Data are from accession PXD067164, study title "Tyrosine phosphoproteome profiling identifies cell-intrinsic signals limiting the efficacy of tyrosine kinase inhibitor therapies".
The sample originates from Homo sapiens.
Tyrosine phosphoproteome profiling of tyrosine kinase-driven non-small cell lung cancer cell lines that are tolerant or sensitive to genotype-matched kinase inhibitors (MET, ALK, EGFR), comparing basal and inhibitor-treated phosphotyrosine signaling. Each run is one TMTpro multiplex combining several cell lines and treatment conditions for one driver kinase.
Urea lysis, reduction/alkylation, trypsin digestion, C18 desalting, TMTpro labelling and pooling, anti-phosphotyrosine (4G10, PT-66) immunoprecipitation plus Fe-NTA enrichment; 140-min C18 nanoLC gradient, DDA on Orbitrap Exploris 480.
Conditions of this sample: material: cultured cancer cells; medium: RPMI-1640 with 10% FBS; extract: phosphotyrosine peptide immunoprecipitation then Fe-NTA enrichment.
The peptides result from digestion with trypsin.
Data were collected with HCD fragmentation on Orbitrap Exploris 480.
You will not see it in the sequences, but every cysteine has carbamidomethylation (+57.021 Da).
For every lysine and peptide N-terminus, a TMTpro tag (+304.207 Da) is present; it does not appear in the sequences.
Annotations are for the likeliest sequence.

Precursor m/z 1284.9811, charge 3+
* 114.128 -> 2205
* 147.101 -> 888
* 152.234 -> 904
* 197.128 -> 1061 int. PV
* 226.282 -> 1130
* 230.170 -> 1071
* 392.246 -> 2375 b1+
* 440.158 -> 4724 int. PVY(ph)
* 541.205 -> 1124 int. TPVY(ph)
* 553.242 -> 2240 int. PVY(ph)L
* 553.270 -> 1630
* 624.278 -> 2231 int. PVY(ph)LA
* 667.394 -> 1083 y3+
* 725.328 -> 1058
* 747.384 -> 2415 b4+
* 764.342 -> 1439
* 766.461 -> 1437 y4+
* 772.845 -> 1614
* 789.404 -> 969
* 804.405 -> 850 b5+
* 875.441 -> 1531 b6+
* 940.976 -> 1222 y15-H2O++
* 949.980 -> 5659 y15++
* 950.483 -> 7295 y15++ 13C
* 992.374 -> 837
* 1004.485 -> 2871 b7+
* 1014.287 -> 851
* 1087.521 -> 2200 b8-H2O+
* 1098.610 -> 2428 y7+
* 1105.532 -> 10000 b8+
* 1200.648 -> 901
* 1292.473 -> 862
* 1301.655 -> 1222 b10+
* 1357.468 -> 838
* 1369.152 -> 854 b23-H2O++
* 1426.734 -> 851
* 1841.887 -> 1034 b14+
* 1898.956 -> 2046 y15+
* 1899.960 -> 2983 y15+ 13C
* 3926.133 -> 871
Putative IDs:
#1 SPEEGAETPVY(ph)LALLPPDAEGPHGQFVSEK - 90%
Chemical formula: C158[13C]14H265N36[15N]4O57P
Calculated mass: 3851.9156 Da
Matched intensity: 76%
Bonds covered: 12 of 29
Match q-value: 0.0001
Source protein: Carbonyl reductase [NADPH] 1 (CBR1, P16152)
Location: 243-272
Taxon: Homo sapiens